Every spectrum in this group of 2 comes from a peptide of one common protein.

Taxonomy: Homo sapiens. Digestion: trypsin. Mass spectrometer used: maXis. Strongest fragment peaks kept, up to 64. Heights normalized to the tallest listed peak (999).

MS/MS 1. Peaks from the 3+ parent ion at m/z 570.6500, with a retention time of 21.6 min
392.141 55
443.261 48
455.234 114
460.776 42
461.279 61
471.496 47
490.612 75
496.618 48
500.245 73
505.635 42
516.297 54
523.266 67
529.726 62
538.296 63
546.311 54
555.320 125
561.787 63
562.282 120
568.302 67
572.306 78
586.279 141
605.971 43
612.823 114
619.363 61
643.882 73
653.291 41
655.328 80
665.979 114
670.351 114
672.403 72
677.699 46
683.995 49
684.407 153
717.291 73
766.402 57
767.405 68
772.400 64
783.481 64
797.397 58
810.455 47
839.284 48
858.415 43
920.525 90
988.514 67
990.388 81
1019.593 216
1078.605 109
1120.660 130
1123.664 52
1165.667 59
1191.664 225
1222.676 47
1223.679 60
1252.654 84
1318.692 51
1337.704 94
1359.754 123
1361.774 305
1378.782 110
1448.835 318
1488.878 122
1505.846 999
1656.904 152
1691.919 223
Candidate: GFGSGLATVHVTTVVHK [confident, 99%]
Annotated peaks: [(455.234, "b10-18^2"), (460.776, "y8^2"), (643.882, "y12-18^2"), (672.403, "y13-18^2"), (684.407, "y6"), (772.400, "b9-18"), (783.481, "y7"), (920.525, "y8"), (1019.593, "y9"), (1120.660, "y10"), (1191.664, "y11"), (1361.774, "y13"), (1448.835, "y14"), (1505.846, "y15")]

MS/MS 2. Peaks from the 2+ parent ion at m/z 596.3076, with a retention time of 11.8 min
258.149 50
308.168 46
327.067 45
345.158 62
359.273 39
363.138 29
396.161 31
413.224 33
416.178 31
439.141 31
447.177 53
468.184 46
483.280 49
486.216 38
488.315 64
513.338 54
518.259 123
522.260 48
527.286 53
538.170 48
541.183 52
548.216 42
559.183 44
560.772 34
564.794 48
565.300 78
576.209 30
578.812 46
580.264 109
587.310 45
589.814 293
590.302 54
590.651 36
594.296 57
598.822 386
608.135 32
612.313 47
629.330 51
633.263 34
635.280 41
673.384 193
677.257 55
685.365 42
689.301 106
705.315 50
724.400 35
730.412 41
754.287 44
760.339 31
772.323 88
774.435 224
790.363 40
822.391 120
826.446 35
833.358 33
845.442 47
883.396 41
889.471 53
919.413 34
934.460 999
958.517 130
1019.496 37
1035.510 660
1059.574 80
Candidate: (+57.02)-VTC(+57.02)TNAELVK [probable, 85%]
Annotated peaks: [(258.149, "b2"), (416.178, "internal TNAE"), (488.315, "y4"), (518.259, "y9^2"), (633.263, "b5"), (673.384, "y6"), (774.435, "y7"), (833.358, "b7"), (934.460, "y8"), (1035.510, "y9")]

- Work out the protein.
  Complement C5 (C5, P01031).